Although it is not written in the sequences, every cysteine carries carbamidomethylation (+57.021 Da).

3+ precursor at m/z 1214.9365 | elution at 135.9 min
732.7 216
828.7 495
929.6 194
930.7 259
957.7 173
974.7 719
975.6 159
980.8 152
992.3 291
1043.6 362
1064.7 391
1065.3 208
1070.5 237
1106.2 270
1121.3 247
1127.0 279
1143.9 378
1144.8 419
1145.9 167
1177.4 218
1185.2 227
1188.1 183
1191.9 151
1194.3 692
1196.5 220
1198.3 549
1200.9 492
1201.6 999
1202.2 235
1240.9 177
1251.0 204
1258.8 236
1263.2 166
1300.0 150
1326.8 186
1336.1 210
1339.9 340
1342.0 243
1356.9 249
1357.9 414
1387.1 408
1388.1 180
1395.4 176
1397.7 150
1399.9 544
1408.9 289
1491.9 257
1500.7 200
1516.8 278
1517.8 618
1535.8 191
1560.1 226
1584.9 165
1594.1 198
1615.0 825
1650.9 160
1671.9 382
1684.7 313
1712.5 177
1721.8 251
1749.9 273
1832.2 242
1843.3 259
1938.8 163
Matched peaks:
y8	828.7
y9	929.6
y11	1143.9
y14	1387.1
b6	732.7
b8	974.7
b12	1356.9
b13	1516.8
b22++	1251.0
b24++	1357.9
b27++	1500.7
b8-NH3	957.7
b12-NH3	1339.9
b21-H2O++ or y32+++	1177.4
b8 isotope	975.6
y14 isotope	1388.1
Match: (carb)-AAQYVRQNPGEVCPAKWEEGGETLTPSLDLVGK
Confidence: 30%
Precursor neutral mass: 3641.788 Da

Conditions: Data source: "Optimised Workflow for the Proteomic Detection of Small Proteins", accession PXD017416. Sample: Bacillus subtilis subsp. subtilis str. 168. The sample: strain: 168 trp+; material: cells; extract: Lys-C digest; method: LTQ Orbitrap Elite, CID. These are CID spectra. Low-resolution MS/MS; allow 0.5 m/z on fragment masses.